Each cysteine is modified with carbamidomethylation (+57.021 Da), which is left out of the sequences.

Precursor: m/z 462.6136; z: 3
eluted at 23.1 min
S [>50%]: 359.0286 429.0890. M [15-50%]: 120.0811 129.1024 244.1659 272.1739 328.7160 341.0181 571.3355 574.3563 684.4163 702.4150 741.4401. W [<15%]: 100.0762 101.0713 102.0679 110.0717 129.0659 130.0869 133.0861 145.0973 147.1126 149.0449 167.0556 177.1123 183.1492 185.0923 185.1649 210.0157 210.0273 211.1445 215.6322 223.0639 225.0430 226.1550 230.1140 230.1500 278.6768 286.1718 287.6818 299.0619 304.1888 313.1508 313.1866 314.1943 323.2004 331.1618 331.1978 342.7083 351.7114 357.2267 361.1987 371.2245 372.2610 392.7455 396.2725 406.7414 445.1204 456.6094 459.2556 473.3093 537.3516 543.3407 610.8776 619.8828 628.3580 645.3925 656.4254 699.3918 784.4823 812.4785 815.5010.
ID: FGRPLLGATTKPK
Reliability: 99%
Competing matches: none close
Modified residues: none | Formula: C64H108N18O16 | Theoretical neutral mass: 1384.8191 Da | Precursor error: -0.1 ppm | Neutral mass: 1384.819 Da | Stretches of unproven order: G2-R3, P4-L5
Marked peaks: 120.0811 (imm(F)); 129.1024 (y1-18); 130.0869 (y1-17); 147.1126 (y1); 226.1550 (y2-18); 230.1140 (GAT internal); 244.1659 (y2); 278.6768 (y5-18^2); 286.1718 (b5^2); 287.6818 (y5^2); 313.1866 (TTK-18 internal); 314.1943 (y6-18^2); 323.2004 (y6^2); 331.1618 (GATT internal); 331.1978 (TTK internal); 351.7114 (y7^2); 361.1987 (b3); 371.2245 (b7^2); 372.2610 (y3); 406.7414 (b8^2); 456.6094 (prec-18^3); 473.3093 (y4); 543.3407 (a5); 571.3355 (b5); 574.3563 (y5); 610.8776 (y12-18^2); 619.8828 (y12^2); 645.3925 (y6); 656.4254 (a6); 684.4163 (b6); 702.4150 (y7); 741.4401 (b7); 784.4823 (a8); 812.4785 (b8); 815.5010 (y8)

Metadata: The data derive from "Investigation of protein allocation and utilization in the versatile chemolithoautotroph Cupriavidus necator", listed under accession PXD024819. The sample material stems from Cupriavidus necator H16. Recorded for this sample: strain: H16 (DSM 428); genome: GCA_000009285.2; material: whole cells; setting: chemostat steady state; medium: minimal medium, ammonium limitation (fructose carbon source); dilution rate: 0.25 per hour. Proteins were cut into peptides with trypsin. Instrument: Q Exactive HF, HCD.